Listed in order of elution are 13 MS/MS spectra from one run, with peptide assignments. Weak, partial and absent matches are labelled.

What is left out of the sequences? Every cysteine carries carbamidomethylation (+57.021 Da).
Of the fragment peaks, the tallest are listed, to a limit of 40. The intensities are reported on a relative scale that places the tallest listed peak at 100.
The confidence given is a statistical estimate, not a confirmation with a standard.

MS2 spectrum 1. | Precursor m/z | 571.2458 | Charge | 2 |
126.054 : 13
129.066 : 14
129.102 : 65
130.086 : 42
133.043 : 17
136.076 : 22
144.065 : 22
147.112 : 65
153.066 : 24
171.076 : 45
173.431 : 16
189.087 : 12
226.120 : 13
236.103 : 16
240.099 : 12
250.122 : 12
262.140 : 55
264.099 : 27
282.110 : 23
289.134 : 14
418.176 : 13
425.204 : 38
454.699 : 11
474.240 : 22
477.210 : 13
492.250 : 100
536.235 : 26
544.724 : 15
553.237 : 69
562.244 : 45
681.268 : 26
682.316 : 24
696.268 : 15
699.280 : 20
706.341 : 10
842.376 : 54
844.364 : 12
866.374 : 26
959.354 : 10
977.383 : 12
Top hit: (+42.01)-EQCKEYDK [more likely than not]
Observed mass: 1140.477 Da
What each peak is: 129.102 (y1-H2O) | 130.086 (y1-NH3) | 133.043 (immonium C(cam)) | 136.076 (immonium Y) | 144.065 (a1) | 147.112 (y1) | 262.140 (y2) | 282.110 (b2-H2O) | 289.134 (internal CK) | 418.176 (internal CKE) | 425.204 (y3) | 477.210 (y7-NH3^2) | 536.235 (y4-H2O) | 562.244 (prec-H2O^2) | 699.280 (b5-H2O) | 842.376 (y6) | 977.383 (b7-H2O)

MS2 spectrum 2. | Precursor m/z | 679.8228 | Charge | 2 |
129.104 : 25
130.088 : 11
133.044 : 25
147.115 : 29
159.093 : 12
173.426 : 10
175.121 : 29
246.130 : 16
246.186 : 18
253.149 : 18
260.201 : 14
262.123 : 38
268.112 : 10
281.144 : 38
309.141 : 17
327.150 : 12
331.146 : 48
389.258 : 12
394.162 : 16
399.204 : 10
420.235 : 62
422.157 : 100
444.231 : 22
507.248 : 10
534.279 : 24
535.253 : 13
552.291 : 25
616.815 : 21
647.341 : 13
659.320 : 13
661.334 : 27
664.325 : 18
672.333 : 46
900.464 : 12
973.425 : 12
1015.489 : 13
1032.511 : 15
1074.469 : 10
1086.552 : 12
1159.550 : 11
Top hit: no confident match
Observed mass: 1357.631 Da

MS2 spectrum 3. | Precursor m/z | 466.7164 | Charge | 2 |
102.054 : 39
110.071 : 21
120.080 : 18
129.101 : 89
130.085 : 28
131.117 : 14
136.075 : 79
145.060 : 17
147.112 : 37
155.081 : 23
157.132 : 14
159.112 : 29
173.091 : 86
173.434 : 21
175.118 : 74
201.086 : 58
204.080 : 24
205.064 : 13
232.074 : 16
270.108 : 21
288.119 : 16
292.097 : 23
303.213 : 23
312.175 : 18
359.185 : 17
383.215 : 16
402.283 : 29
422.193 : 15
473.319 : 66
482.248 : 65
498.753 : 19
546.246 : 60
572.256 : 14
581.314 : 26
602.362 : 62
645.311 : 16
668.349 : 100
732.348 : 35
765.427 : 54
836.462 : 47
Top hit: AESVSM(+15.99)HR [almost certain]
Source protein: Acetate kinase (ackA, Q8RED7); Observed mass: 931.418 Da; Peptide ends: one end was not made by the enzyme; Order not shown by the fragments: A1-E2, S5-M6
What each peak is: 102.054 (immonium E) | 110.071 (immonium H) | 173.091 (a2) | 175.118 (y1) | 201.086 (b2) | 270.108 (b3-H2O) | 288.119 (b3) | 312.175 (y2) | 422.193 (y7-H2O^2) | 482.248 (y4-CH4SO) | 546.246 (y4) | 581.314 (y5-CH4SO) | 645.311 (y5) | 668.349 (y6-CH4SO) | 732.348 (y6)

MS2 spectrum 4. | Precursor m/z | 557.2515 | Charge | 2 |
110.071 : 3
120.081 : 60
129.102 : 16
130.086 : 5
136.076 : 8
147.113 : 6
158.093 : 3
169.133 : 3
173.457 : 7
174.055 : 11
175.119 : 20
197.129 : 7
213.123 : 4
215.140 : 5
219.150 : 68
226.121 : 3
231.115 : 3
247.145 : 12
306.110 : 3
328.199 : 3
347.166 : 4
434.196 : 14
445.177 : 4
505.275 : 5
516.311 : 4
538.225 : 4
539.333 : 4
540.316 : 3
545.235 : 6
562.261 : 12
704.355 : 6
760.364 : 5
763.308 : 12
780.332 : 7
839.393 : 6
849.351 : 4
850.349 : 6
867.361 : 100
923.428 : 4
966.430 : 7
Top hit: FVSW(+31.99)QSGDR [highly likely]
Source protein: ABC transporter, substrate-binding protein, family 5 (oppA3, D5RBV3); Observed mass: 1112.488 Da; Order not shown by the fragments: G7-D8
What each peak is: 120.081 (immonium F) | 158.093 (y1-NH3) | 175.119 (y1) | 219.150 (a2) | 247.145 (b2) | 306.110 (internal SW(+31.99)) | 347.166 (y3) | 434.196 (y4) | 545.235 (y5-NH3) | 562.261 (y5) | 763.308 (y6-NH3) | 780.332 (y6) | 849.351 (y7-H2O) | 867.361 (y7) | 966.430 (y8)

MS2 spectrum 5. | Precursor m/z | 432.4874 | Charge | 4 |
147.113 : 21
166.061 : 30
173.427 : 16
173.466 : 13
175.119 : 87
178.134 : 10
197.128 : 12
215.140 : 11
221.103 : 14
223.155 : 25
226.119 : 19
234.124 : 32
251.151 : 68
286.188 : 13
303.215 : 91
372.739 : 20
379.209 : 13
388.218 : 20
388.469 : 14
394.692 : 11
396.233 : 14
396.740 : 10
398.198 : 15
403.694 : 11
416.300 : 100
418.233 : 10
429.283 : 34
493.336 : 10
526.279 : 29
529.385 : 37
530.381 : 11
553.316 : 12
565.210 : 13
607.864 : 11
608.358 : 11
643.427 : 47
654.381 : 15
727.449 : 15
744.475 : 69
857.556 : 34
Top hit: LHM(+15.99)NN(+0.98)DKLTNLLKR [about even] / LHM(+15.99)N(+0.98)NDKLTNLLKR [about even]
The fragments leave the site open.
Source protein: DNA polymerase III, beta subunit (dnaN, D5RFT5); Observed mass: 1725.920 Da
What each peak is for the leading candidate: 175.119 (y1) | 197.128 (internal LT-H2O) | 215.140 (internal LT) | 223.155 (a2) | 251.151 (b2) | 286.188 (y2-NH3) | 303.215 (y2) | 372.739 (y6^2) | 416.300 (y3) | 429.283 (y7^2) | 493.336 (y8^2) | 529.385 (y4) | 608.358 (y10^2) | 643.427 (y5) | 727.449 (y6-NH3) | 744.475 (y6) | 857.556 (y7)

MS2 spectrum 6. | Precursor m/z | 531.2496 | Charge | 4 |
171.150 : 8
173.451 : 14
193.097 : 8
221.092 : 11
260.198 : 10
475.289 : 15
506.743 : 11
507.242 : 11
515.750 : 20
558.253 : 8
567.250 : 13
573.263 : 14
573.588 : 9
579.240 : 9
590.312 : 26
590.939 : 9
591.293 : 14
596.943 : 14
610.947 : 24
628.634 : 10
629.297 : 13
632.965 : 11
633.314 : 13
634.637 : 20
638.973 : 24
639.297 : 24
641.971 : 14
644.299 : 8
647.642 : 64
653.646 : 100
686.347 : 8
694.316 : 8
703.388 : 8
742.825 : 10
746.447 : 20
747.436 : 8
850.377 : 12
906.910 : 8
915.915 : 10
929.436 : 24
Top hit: YGITREEQDAFALDSQLK and a calcium ion in place of two protons (+37.947 Da), position not fixed by the fragments [about even]
Observed mass: 2120.969 Da
What each peak is: 193.097 (a2) | 221.092 (b2) | 260.198 (y2) | 475.289 (y4) | 573.263 (y10^2) | 590.312 (y5) | 596.943 (y15^3) | 634.637 (y16^3) | 653.646 (y17^3)

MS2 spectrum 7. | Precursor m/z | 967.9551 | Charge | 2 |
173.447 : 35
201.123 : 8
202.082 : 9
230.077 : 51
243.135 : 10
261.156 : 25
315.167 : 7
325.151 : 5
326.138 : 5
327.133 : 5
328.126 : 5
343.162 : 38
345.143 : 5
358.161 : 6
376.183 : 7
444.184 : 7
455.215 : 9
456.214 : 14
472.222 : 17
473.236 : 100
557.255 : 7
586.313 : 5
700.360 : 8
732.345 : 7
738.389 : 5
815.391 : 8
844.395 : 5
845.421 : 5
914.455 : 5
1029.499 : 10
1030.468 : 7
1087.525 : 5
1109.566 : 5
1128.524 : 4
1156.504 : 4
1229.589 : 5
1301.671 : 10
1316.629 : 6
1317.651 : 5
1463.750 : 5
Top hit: NDIEFSTVDVDNIPN(+0.98)NK [highly likely] / NDIEFSTVDVDNIPNN(+0.98)K [less likely]
The fragments leave the site open.
Source protein: Phosphoglycerate kinase (pgk, Q8RFN7); Observed mass: 1933.896 Da; Order not shown by the fragments: N1-D2, T7-V8, N16-K17
What each peak is for the leading candidate: 201.123 (internal TV) | 202.082 (a2) | 230.077 (b2) | 243.135 (internal IE) | 261.156 (y2) | 315.167 (a3) | 325.151 (b3-H2O) | 326.138 (b3-NH3) | 343.162 (b3) | 358.161 (internal DIE) | 376.183 (y3) | 456.214 (y4-NH3) | 473.236 (y4) | 586.313 (y5) | 700.360 (y6) | 732.345 (y13^2) | 815.391 (y7) | 914.455 (y8) | 1029.499 (y9) | 1229.589 (y11) | 1316.629 (y12)

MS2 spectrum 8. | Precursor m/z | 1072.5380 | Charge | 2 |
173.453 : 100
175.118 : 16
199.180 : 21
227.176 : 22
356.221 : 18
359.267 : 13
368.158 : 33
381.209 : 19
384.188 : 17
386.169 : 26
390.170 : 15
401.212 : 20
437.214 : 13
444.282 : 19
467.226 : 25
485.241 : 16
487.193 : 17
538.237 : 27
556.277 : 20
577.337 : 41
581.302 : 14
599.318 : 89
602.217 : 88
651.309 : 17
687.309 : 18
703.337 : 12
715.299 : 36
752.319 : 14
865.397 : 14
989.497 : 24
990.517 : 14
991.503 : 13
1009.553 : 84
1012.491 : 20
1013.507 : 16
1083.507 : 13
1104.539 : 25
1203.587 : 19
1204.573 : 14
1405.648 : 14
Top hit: (+42.01)-QGGTVAFIDAEHALDPVYAK [about even]
Observed mass: 2143.061 Da
What each peak is: 368.158 (b4-H2O) | 381.209 (y3) | 386.169 (b4) | 467.226 (b5-H2O) | 485.241 (b5) | 556.277 (b6) | 577.337 (y5) | 703.337 (b7)

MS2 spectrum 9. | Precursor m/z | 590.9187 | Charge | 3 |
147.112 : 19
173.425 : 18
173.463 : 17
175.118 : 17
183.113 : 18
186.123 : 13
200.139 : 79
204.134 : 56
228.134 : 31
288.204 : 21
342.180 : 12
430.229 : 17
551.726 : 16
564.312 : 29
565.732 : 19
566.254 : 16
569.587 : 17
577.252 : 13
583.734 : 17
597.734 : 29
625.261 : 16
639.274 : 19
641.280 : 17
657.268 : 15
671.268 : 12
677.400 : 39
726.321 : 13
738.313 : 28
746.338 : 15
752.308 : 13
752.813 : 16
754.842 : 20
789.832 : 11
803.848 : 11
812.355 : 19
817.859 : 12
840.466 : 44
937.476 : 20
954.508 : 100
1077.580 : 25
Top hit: M(+15.99)DNILGFGYEFPEGK with a calcium ion in place of two protons (+37.947 Da); the site is not settled [less likely]
Observed mass: 1769.734 Da
What each peak is: 147.112 (y1) | 186.123 (y2-H2O) | 204.134 (y2) | 430.229 (y4) | 569.587 (prec-CH4SO^3) | 641.280 (y11^2) | 746.338 (y13-NH3^2) | 754.842 (y13^2) | 803.848 (y14-NH3^2) | 812.355 (y14^2)

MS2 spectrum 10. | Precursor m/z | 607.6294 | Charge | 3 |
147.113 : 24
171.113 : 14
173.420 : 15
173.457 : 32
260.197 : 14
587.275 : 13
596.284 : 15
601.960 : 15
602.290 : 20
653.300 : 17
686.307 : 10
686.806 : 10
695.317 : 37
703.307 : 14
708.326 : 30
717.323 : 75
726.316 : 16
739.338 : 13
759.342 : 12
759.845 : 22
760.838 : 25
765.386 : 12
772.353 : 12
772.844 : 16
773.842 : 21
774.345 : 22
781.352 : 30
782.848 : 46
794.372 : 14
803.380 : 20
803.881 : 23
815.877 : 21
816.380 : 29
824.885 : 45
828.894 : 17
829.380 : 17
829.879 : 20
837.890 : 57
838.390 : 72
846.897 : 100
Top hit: unidentified
Observed mass: 1819.866 Da

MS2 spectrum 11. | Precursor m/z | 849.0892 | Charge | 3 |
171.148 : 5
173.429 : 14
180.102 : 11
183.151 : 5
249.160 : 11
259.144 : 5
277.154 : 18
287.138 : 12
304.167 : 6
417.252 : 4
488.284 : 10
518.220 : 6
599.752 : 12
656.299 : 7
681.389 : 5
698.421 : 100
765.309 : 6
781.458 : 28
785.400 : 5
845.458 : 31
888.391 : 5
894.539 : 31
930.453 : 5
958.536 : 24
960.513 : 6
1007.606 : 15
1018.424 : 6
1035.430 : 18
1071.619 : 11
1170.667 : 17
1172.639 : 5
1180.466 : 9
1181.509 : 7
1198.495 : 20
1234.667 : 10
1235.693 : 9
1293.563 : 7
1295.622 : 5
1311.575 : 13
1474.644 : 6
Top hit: (+42.01)-VYEKDNDEYIYILM(+15.99)PLALRE [about even]
Observed mass: 2544.246 Da
What each peak is: 277.154 (a2) | 287.138 (b2-H2O) | 304.167 (y2) | 417.252 (y3) | 488.284 (y4) | 518.220 (b8^2) | 599.752 (b9^2) | 656.299 (b10^2) | 681.389 (y6-NH3) | 698.421 (y6) | 781.458 (y7-CH4SO) | 845.458 (y7) | 894.539 (y8-CH4SO) | 958.536 (y8) | 1035.430 (b8) | 1071.619 (y9) | 1180.466 (b9-H2O) | 1198.495 (b9) | 1234.667 (y10) | 1293.563 (b10-H2O) | 1311.575 (b10) | 1474.644 (b11)

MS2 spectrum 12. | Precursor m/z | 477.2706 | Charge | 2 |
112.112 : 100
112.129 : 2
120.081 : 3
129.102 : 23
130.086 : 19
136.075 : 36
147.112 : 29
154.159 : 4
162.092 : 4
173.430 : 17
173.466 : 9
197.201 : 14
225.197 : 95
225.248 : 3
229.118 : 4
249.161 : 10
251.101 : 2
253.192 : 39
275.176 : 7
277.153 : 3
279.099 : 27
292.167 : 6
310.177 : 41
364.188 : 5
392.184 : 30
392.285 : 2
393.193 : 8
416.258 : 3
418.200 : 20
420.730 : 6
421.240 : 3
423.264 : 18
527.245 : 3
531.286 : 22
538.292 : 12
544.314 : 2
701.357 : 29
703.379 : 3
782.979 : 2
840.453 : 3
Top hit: no confident match
Observed mass: 952.527 Da

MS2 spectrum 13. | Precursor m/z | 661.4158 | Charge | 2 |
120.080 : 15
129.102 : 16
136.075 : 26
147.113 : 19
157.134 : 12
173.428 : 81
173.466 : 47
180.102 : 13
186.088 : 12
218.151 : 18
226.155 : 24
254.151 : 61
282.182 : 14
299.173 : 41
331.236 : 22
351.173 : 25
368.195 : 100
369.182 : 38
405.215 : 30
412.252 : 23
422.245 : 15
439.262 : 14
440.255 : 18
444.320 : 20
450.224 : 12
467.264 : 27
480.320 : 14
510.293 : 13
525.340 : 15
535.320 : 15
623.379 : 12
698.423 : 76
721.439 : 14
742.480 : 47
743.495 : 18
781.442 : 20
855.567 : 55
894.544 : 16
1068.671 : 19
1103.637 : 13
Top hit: (+26.02)-LNNVIGQILLAK [more likely than not]
Observed mass: 1320.817 Da
What each peak is: 129.102 (y1-H2O) | 147.113 (y1) | 186.088 (internal GQ) | 218.151 (y2) | 226.155 (a2) | 254.151 (b2) | 299.173 (internal IGQ) | 331.236 (y3) | 351.173 (b3-NH3) | 368.195 (b3) | 444.320 (y4) | 467.264 (b4) | 742.480 (y7) | 855.567 (y8) | 1068.671 (y10)

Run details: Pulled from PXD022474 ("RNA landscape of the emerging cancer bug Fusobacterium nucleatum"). Sample species: Fusobacterium nucleatum subsp. nucleatum ATCC 23726. Sample conditions: strain: ATCC 23726. The protein sample was treated with trypsin for digestion. Instrument: Orbitrap Fusion, HCD.